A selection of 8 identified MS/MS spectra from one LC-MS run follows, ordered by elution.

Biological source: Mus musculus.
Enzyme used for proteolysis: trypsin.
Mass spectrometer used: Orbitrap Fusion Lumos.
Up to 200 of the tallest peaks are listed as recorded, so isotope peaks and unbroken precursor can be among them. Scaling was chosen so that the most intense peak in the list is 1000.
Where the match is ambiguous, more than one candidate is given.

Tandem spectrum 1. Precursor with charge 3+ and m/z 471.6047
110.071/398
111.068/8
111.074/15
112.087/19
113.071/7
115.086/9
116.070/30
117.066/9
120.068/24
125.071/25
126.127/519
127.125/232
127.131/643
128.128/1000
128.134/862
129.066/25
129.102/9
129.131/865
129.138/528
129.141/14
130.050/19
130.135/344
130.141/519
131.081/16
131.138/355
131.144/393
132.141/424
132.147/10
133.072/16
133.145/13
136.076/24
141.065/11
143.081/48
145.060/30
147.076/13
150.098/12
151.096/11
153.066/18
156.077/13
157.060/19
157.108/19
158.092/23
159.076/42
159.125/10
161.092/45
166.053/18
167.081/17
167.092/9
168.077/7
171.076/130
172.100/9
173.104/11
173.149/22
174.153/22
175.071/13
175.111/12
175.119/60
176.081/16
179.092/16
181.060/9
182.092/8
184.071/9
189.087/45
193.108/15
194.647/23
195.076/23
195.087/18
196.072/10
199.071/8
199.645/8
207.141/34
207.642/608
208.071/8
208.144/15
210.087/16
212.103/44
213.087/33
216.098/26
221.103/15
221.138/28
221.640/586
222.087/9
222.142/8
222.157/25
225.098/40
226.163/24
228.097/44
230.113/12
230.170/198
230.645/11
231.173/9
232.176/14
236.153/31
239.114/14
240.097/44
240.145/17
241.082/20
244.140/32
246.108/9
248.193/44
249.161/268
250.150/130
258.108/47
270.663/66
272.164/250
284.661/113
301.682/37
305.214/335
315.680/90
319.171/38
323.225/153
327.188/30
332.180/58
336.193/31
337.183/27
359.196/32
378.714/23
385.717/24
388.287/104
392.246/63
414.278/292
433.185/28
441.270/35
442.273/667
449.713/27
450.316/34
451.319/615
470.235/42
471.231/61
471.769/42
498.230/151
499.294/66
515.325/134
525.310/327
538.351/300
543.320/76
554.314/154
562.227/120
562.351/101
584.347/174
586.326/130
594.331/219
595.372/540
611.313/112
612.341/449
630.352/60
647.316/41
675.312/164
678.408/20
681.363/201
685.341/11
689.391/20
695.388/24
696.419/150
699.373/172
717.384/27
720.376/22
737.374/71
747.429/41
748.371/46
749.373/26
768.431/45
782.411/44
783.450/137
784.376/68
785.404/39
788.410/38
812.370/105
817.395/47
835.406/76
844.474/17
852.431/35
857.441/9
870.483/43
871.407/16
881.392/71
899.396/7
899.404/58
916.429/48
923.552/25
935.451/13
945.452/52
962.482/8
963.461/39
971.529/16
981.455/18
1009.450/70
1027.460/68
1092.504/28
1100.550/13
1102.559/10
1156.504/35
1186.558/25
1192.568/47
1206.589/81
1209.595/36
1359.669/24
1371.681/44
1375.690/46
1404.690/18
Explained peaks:
ion	m/z
y(1)	451.319
y(1)^2+	226.163
y(2)	538.351
y(3)	595.372
y(4)	696.419
y(5)	783.450
y(6)	870.483
y(7)	971.529
b(1)	442.273
b(1)^2+	221.640
b(2)	543.320
b(2)^2+	272.164
b(3)	630.352
b(3)^2+	315.680
b(4)	717.384
b(4)^2+	359.196
b(7)	962.482
y(4)-H2O	678.408
b(2)-H2O	525.310
b(3)-H2O	612.341
b(4)-H2O	699.373
b(6)-H2O	857.441
a(1)	414.278
a(2)	515.325
a(4)	689.391
GS-CO internal	117.066
TG-CO internal	131.081
TG-H2O internal	141.065
GS internal	145.060
SS-CO internal	147.076
SS-H2O internal	157.060
TG internal	159.076
TS-CO internal	161.092
TS-H2O internal	171.076
SS internal	175.071
TS internal	189.087
STG-H2O internal	228.097
STG internal	246.108
imm H	110.071
intact tag	305.214
reporter ion	126.127
reporter ion	127.125
reporter ion	127.131
reporter ion	128.128
reporter ion	128.134
reporter ion	129.131
reporter ion	129.138
reporter ion	129.141
reporter ion	130.135
reporter ion	130.141
reporter ion	131.138
reporter ion	131.144
reporter ion	132.141
reporter ion	132.147
reporter ion	133.145
imm H isotope	111.074
b(1)^2+ isotope	222.142
Putative peptide: [+304.2071]-HTSSTGSK[+304.2071] (firm)
Calculated monoisotopic mass: 1411.7916 Da | Precursor mass error: +0.4 ppm | Cleavages seen: 7 of 7 | Protein: Calpastatin (Cast, P51125)

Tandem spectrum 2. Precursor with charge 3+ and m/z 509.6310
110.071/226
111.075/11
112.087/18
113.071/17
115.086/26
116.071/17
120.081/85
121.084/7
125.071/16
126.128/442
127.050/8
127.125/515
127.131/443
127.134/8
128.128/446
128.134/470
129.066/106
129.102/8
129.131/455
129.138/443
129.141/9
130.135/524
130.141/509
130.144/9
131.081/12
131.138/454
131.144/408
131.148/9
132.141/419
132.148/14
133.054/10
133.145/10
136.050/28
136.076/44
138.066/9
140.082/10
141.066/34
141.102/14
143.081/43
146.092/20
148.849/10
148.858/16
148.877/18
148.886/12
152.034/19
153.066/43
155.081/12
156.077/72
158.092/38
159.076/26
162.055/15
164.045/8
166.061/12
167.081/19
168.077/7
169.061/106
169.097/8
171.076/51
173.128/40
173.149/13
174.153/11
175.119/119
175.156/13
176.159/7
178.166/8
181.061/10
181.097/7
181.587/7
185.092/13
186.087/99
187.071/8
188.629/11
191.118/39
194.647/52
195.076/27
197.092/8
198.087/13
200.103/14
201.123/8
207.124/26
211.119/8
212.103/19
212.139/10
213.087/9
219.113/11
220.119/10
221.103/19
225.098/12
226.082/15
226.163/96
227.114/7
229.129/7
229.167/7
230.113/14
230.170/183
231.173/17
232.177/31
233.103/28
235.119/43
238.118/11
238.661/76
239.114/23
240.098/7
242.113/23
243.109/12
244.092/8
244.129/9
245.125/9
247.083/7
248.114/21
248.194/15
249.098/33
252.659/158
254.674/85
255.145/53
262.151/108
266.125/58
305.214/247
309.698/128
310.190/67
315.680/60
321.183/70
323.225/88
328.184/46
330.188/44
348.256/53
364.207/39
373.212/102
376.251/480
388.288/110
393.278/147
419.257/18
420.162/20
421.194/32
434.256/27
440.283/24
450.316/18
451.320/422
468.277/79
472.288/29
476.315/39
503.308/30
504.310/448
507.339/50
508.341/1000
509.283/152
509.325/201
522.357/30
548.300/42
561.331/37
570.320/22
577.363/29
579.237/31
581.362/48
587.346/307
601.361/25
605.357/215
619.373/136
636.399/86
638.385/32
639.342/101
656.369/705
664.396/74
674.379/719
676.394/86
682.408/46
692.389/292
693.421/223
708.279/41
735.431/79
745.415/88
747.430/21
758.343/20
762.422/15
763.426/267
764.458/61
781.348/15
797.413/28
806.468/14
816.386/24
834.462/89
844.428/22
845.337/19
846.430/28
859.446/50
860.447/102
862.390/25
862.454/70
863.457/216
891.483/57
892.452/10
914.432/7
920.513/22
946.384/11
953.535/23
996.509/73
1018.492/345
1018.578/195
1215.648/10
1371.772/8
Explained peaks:
ion	m/z
y(1)	451.320
y(1)^2+	226.163
y(2)^2+	254.674
y(3)	636.399
y(4)	693.421
y(5)	764.458
b(1)	376.251
b(2)	504.310
b(3)	605.357
b(4)	692.389
b(5)	763.426
b(6)	834.462
b(7)	891.483
y(3)-NH3	619.373
y(3)-NH3^2+	310.190
y(4)-NH3	676.394
y(5)-NH3	747.430
b(3)-H2O	587.346
b(4)-H2O	674.379
b(5)-H2O	745.415
a(1)	348.256
a(2)	476.315
a(3)	577.363
a(4)	664.396
a(5)	735.431
a(6)	806.468
AA-CO internal	115.086
AG internal	129.066
SA-CO internal	131.081
SA-H2O internal	141.066
AA internal	143.081
GQ-CO internal	158.092
SA internal	159.076
GQ internal	186.087
AAG internal	200.103
QT-H2O internal	212.103
QT internal	230.113
GQG internal	243.109
intact tag	305.214
reporter ion	126.128
reporter ion	127.125
reporter ion	127.131
reporter ion	127.134
reporter ion	128.128
reporter ion	128.134
reporter ion	129.131
reporter ion	129.138
reporter ion	129.141
reporter ion	130.135
reporter ion	130.141
reporter ion	130.144
reporter ion	131.138
reporter ion	131.144
reporter ion	131.148
reporter ion	132.141
reporter ion	132.148
reporter ion	133.145
Putative peptide: [+304.2071]-AQTSAAGQGK[+304.2071] (firm)
Calculated monoisotopic mass: 1525.8710 Da | Precursor mass error: +0.1 ppm | Cleavages seen: 9 of 9 | Protein: Myosin-14 (Myh14, Q6URW6)

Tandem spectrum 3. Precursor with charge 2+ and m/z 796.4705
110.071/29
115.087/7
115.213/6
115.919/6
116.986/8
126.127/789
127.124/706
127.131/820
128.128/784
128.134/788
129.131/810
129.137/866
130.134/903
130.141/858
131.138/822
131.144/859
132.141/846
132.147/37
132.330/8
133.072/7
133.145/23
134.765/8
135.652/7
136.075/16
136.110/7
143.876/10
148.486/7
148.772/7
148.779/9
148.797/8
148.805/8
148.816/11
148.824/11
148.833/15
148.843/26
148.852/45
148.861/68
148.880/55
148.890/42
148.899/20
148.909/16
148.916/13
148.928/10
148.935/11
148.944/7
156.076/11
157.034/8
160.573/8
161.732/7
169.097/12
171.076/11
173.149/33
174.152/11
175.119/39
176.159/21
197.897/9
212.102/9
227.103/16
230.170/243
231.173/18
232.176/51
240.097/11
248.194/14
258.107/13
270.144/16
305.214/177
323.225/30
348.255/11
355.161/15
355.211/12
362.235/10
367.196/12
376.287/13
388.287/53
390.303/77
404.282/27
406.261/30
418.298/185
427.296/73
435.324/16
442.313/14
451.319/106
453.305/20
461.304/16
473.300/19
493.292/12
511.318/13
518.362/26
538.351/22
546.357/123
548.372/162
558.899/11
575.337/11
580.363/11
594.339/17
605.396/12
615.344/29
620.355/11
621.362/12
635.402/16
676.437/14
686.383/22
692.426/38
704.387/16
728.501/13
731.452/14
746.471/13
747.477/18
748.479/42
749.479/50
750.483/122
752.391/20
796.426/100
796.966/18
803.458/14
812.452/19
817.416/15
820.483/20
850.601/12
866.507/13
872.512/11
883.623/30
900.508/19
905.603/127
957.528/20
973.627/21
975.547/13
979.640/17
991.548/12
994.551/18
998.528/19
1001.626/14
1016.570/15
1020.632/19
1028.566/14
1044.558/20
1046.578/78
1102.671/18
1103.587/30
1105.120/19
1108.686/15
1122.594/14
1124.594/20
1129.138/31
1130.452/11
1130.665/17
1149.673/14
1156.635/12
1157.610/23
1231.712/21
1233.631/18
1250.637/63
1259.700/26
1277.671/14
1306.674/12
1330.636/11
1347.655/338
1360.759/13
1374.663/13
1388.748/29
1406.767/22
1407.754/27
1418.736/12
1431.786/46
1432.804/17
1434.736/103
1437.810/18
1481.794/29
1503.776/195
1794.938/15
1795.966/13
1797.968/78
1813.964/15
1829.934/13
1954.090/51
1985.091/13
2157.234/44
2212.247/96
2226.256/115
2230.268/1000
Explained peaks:
ion	m/z
y(1)	451.319
y(2)	548.372
y(3)	635.402
y(4)	692.426
y(5)	820.483
y(7)	1046.578
b(1)	418.298
b(2)	546.357
b(5)	900.508
b(6)	957.528
b(7)	1044.558
y(5)-NH3	803.458
y(7)-H2O	1028.566
y(8)-H2O	1156.635
y(8)-NH3	1157.610
b(8)-NH3	1124.594
a(1)	390.303
a(2)	518.362
a(5)	872.512
a(7)	1016.570
intact tag	305.214
reporter ion	126.127
reporter ion	127.124
reporter ion	127.131
reporter ion	128.128
reporter ion	128.134
reporter ion	129.131
reporter ion	129.137
reporter ion	130.134
reporter ion	130.141
reporter ion	131.138
reporter ion	131.144
reporter ion	132.141
reporter ion	132.147
reporter ion	133.145
Putative peptide: [+304.2071]-LQPEQGSPK[+304.2071] (firm)
Calculated monoisotopic mass: 1590.9227 Da | Precursor mass error: +2.4 ppm | Cleavages seen: 7 of 8 | Protein: Apoptotic chromatin condensation inducer in the nucleus (Acin1, Q9JIX8)

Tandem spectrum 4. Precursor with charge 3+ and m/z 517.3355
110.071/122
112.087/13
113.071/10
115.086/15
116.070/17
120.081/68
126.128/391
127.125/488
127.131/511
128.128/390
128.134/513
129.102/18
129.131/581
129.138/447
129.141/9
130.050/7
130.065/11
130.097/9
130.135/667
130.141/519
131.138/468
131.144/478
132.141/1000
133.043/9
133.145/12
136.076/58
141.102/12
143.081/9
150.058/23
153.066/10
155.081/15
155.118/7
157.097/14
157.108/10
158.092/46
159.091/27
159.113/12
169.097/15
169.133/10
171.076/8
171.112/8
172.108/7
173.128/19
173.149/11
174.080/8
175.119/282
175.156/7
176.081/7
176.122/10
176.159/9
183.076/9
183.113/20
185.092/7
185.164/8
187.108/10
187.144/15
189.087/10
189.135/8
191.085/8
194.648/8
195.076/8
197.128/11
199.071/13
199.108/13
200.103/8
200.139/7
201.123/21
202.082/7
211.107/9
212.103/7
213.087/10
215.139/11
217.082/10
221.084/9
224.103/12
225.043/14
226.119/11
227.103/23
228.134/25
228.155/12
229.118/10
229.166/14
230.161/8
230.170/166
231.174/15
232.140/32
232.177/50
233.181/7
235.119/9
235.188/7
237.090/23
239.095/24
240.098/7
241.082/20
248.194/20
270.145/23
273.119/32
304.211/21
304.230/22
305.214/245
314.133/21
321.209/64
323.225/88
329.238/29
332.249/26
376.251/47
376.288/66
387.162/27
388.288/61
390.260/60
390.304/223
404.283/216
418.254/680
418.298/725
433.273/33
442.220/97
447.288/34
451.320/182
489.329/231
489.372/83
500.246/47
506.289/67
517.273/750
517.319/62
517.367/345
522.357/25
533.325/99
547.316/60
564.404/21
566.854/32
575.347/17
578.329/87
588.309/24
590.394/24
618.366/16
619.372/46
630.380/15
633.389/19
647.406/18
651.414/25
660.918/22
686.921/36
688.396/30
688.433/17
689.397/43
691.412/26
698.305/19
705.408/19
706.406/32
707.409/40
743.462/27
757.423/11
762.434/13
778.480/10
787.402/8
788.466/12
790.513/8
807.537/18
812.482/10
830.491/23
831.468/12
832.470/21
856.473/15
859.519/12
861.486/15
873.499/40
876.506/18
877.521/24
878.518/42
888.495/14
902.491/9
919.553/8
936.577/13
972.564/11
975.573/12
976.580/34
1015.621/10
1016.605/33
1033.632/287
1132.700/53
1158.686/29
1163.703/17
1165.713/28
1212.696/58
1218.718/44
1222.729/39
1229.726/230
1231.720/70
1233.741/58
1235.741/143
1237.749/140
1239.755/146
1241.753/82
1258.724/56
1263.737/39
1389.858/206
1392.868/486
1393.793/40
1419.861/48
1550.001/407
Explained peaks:
ion	m/z
y(1)	175.119
y(2)^2+	304.211
y(4)	807.537
y(5)	936.577
y(6)	1033.632
y(7)	1132.700
y(7)^2+	566.854
b(1)	418.298
b(4)	743.462
b(5)	830.491
y(1)-H2O	157.108
y(1)-NH3	158.092
y(2)-NH3	590.394
y(4)-NH3	790.513
y(5)-NH3	919.553
y(6)-H2O	1015.621
y(6)-NH3	1016.605
b(5)-H2O	812.482
a(1)	390.304
a(2)	489.372
PES internal	314.133
PESLK[+304.2071] internal	859.519
imm R-NH3	112.087
intact tag	305.214
reporter ion	126.128
reporter ion	127.125
reporter ion	127.131
reporter ion	128.128
reporter ion	128.134
reporter ion	129.131
reporter ion	129.138
reporter ion	129.141
reporter ion	130.135
reporter ion	130.141
reporter ion	131.138
reporter ion	131.144
reporter ion	132.141
reporter ion	133.145
y(1) isotope	176.122
Putative peptide: [+304.2071]-LVPESLK[+304.2071]R (firm)
Calculated monoisotopic mass: 1548.9849 Da | Precursor mass error: -0.1 ppm | Cleavages seen: 7 of 7 | Protein: Spartin (Spart, Q8R1X6)

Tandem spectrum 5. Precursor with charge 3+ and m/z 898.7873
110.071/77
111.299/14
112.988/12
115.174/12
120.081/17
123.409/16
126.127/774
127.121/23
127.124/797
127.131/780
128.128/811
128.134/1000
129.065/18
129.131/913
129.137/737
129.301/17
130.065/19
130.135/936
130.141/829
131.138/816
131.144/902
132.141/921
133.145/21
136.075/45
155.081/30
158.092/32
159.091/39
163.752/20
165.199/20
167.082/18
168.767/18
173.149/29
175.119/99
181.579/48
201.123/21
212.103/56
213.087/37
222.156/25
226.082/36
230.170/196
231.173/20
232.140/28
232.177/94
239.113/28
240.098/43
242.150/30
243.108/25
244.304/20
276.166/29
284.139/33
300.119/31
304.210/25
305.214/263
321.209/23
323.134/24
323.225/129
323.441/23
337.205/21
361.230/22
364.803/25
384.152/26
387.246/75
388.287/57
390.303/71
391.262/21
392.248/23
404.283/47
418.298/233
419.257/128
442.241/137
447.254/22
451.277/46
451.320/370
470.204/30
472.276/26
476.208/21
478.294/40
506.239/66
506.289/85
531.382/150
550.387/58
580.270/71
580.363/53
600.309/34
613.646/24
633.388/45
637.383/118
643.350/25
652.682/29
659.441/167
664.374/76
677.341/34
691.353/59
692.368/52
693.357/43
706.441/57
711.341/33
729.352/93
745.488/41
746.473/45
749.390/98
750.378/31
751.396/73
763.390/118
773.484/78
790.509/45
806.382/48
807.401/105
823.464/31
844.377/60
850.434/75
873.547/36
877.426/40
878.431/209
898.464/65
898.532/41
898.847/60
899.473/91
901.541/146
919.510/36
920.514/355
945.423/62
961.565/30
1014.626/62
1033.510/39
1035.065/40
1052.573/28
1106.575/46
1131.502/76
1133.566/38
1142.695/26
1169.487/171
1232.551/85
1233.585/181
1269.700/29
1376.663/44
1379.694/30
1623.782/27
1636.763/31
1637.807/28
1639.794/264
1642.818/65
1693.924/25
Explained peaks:
ion	m/z
y(1)	175.119
y(4)	506.239
b(1)	418.298
b(2)	531.382
b(3)	659.441
b(4)	773.484
b(5)	901.541
b(6)	1014.626
b(7)	1142.695
y(1)-NH3	158.092
y(4)-CH4SO	442.241
y(6)-CH4SO	600.309
y(7)-CH4SO	729.352
y(8)-CH4SO	844.377
y(9)-CH4SO	945.423
y(10)-CH4SO	1131.502
y(11)-CH4SO	1232.551
a(1)	390.303
a(4)	745.488
a(5)	873.547
imm W	159.091
intact tag	305.214
reporter ion	126.127
reporter ion	127.121
reporter ion	127.124
reporter ion	127.131
reporter ion	128.128
reporter ion	128.134
reporter ion	129.131
reporter ion	129.137
reporter ion	130.135
reporter ion	130.141
reporter ion	131.138
reporter ion	131.144
reporter ion	132.141
reporter ion	133.145
Putative peptide: [+304.2071]-LLQNQIQQQTWTDEGTPSM[+15.9949]R (good)
Calculated monoisotopic mass: 2693.3404 Da | Precursor mass error: -0.1 ppm | Cleavages seen: 9 of 19 | Protein: Leucyl-cystinyl aminopeptidase (Lnpep, Q8C129)
Likely also present: [+304.2071]-NSWGEPWGEK[+304.2071], 2+, precursor 899.47. Ions: y(1) 451.320, b(2) 506.289, y(2) 580.363, y(3) 637.383, b(3) 692.368, b(4) 749.390, y(4) 823.464, b(5) 878.431, y(5) 920.514, y(7) 1106.575, y(9) 1379.694

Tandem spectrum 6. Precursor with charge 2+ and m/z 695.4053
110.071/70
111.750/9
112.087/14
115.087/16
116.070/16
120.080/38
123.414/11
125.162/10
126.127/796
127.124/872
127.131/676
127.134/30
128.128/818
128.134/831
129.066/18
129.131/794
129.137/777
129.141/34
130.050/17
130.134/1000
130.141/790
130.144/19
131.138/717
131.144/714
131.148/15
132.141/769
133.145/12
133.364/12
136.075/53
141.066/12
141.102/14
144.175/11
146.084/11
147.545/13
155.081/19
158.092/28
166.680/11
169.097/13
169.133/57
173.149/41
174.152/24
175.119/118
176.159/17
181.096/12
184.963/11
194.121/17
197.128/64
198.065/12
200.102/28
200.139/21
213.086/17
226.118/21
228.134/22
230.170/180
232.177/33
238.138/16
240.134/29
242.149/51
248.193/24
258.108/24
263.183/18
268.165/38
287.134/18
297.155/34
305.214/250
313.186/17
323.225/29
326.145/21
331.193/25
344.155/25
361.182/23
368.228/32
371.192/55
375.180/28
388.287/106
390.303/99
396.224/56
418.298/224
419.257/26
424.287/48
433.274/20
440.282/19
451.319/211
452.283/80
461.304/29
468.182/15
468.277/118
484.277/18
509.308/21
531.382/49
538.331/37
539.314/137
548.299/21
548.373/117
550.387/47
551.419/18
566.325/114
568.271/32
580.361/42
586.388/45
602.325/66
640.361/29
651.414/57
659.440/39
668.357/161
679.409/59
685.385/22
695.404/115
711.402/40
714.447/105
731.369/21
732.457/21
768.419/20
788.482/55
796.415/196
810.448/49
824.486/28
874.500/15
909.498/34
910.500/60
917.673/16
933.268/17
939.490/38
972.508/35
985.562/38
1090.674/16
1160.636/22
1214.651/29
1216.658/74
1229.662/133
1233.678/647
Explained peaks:
ion	m/z
y(1)	175.119
y(3)	361.182
y(5)	602.325
y(6)	731.369
y(8)	972.508
b(1)	418.298
b(2)	531.382
b(3)	659.440
b(4)	788.482
y(1)-NH3	158.092
y(2)-NH3	287.134
y(3)-NH3	344.155
a(1)	390.303
parent^2+	695.404
imm R-NH3	112.087
intact tag	305.214
reporter ion	126.127
reporter ion	127.124
reporter ion	127.131
reporter ion	127.134
reporter ion	128.128
reporter ion	128.134
reporter ion	129.131
reporter ion	129.137
reporter ion	129.141
reporter ion	130.134
reporter ion	130.141
reporter ion	130.144
reporter ion	131.138
reporter ion	131.144
reporter ion	131.148
reporter ion	132.141
reporter ion	133.145
Putative peptide: [+304.2071]-LLQELQGER (good)
Calculated monoisotopic mass: 1388.7948 Da | Precursor mass error: +0.9 ppm | Cleavages seen: 6 of 8

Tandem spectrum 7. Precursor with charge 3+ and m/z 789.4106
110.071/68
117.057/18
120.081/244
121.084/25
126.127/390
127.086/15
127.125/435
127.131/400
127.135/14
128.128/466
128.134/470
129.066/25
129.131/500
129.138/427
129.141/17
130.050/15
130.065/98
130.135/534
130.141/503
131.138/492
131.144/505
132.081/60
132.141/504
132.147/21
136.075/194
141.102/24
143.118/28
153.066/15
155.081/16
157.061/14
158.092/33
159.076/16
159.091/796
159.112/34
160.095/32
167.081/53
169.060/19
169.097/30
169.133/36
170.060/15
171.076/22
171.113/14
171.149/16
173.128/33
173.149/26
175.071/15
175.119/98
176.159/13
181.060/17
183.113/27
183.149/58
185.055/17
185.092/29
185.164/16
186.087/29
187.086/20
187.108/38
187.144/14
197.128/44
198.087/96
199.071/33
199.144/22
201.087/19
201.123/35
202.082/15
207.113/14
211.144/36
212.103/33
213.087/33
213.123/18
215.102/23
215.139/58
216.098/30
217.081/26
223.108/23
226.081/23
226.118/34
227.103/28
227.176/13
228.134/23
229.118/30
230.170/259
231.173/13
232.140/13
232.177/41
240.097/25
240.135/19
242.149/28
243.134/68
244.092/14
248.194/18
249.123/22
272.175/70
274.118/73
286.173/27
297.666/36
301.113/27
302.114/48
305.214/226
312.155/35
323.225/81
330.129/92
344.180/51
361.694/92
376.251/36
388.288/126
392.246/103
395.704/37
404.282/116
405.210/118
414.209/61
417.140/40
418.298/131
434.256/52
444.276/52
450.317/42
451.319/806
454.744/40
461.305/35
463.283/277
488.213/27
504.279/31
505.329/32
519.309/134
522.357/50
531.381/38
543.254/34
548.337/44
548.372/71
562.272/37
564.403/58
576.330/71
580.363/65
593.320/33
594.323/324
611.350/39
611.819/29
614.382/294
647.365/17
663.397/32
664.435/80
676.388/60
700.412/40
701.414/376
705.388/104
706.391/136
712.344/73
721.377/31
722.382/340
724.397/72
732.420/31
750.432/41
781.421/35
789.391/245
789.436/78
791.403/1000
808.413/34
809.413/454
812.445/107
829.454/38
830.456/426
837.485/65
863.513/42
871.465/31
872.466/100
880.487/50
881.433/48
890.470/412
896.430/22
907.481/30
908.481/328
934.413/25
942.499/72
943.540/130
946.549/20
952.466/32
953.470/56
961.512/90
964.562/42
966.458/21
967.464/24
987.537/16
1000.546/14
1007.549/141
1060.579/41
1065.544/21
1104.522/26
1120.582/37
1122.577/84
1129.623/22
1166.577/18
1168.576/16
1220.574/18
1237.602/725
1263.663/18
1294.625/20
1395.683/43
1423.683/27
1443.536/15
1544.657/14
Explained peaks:
ion	m/z
y(1)	451.319
y(2)	614.382
y(3)	701.414
y(4)	830.456
y(5)	943.540
y(6)	1129.623
y(13)^2+	952.466
b(1)	392.246
b(2)	463.283
b(3)	594.323
b(4)	722.382
b(5)	809.413
b(6)	908.481
b(7)	1007.549
b(8)	1122.577
b(9)	1237.602
b(10)	1423.683
y(4)-H2O	812.445
b(5)-H2O	791.403
b(6)-H2O	890.470
b(9)-NH3	1220.574
a(5)	781.421
a(6)	880.487
a(10)	1395.683
SV-CO internal	159.112
SV-H2O internal	169.097
VV-CO internal	171.149
SV internal	187.108
QS-H2O internal	198.087
ES-H2O internal	199.071
VV internal	199.144
VD internal	215.102
IE-CO internal	215.139
QS internal	216.098
ES internal	217.081
IE internal	243.134
DW-CO internal	274.118
DW internal	302.114
VDD internal	330.129
DDW internal	417.140
imm Y	136.075
imm W	159.091
intact tag	305.214
reporter ion	126.127
reporter ion	127.125
reporter ion	127.131
reporter ion	127.135
reporter ion	128.128
reporter ion	128.134
reporter ion	129.131
reporter ion	129.138
reporter ion	129.141
reporter ion	130.135
reporter ion	130.141
reporter ion	131.138
reporter ion	131.144
reporter ion	132.141
reporter ion	132.147
imm W isotope	160.095
Putative peptide: [+304.2071]-SAMQSVVDDWIESYK[+304.2071] (firm)
Calculated monoisotopic mass: 2365.2121 Da | Precursor mass error: -0.9 ppm | Cleavages seen: 14 of 14 | Protein: Cohesin subunit SA-2 (Stag2, O35638)

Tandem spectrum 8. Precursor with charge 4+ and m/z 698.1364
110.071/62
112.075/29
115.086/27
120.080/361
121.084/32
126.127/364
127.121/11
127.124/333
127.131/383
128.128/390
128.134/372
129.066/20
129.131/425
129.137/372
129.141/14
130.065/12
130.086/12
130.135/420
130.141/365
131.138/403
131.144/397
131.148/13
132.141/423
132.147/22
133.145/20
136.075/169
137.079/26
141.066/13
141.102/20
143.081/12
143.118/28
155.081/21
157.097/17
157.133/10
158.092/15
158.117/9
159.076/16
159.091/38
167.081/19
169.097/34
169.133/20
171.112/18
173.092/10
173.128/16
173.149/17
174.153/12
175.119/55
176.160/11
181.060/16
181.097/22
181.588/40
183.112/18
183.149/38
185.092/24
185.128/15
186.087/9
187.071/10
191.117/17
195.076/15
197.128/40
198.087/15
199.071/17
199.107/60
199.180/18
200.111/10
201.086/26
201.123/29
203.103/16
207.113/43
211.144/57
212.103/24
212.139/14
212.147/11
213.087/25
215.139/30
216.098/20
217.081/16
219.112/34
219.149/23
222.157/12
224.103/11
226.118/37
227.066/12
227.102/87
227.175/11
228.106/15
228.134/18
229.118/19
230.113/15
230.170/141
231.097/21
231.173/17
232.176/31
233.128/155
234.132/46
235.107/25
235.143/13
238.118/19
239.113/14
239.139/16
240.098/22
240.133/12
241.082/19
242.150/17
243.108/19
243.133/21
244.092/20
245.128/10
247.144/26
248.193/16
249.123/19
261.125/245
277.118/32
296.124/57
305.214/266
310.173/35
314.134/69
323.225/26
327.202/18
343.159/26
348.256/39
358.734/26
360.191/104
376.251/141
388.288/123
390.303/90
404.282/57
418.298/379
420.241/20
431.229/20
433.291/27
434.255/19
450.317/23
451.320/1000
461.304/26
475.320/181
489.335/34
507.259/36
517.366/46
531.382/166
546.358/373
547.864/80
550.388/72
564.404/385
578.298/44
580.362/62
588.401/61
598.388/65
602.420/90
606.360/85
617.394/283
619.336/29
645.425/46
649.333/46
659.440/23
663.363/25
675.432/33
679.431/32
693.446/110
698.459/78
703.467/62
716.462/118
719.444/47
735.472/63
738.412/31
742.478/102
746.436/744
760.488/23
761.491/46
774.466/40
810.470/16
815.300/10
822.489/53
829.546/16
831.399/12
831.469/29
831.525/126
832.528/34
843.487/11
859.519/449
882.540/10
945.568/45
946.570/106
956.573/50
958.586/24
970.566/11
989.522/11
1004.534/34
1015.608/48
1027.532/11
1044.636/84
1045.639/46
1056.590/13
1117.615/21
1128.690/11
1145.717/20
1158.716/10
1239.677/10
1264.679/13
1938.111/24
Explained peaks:
ion	m/z
y(1)	451.320
y(2)	564.404
y(3)	693.446
y(4)	822.489
y(6)	1056.590
b(1)	376.251
b(2)	475.320
b(3)	546.358
b(4)	617.394
b(5)	746.436
b(6)	859.519
b(7)	956.573
y(3)-H2O	675.432
y(8)-H2O	1264.679
a(1)	348.256
AA-CO internal	115.086
AP-CO internal	141.102
AA internal	143.081
VA-CO internal	143.118
AP internal	169.097
VA internal	171.112
AE-CO internal	173.092
LP-CO internal	183.149
FA-CO internal	191.117
ES-H2O internal	199.071
PE-CO internal	199.107
AE internal	201.086
SF-CO internal	207.113
LP internal	211.144
EL-CO internal	215.139
ES internal	217.081
FA internal	219.112
VF-CO internal	219.149
PE internal	227.102
PY-CO internal	233.128
SF internal	235.107
AAP internal	240.133
VAA internal	242.150
EL internal	243.133
VF internal	247.144
FE-CO internal	249.123
PY internal	261.125
FE internal	277.118
PES-H2O internal	296.124
PES internal	314.134
PYV internal	360.191
PYVF internal	507.259
PYVFA internal	578.298
PYVFAA internal	649.333
imm F	120.080
imm Y	136.075
intact tag	305.214
reporter ion	126.127
reporter ion	127.121
reporter ion	127.124
reporter ion	127.131
reporter ion	128.128
reporter ion	128.134
reporter ion	129.131
reporter ion	129.137
reporter ion	129.141
reporter ion	130.135
reporter ion	130.141
reporter ion	131.138
reporter ion	131.144
reporter ion	131.148
reporter ion	132.141
reporter ion	132.147
reporter ion	133.145
imm F isotope	121.084
imm Y isotope	137.079
PE-CO internal isotope	200.111
LP internal isotope	212.147
PE internal isotope	228.106
PY-CO internal isotope	234.132
Putative peptide: [+304.2071]-AVAAELPYVFAAPESFEELK[+304.2071] (firm)
Calculated monoisotopic mass: 2788.5184 Da | Precursor mass error: -0.7 ppm | Cleavages seen: 12 of 19 | Protein: Nucleolar protein 14 (Nop14, Q8R3N1)
Likely also present: [+304.2071]-ILATGANVILTTGGIDDMYLK[+304.2071], 4+, precursor 697.65. Ions: b(2) 531.382, b(3) 602.420, b(4) 703.467, b(5) 760.488, b(6) 831.525, b(7) 945.568, b(8) 1044.636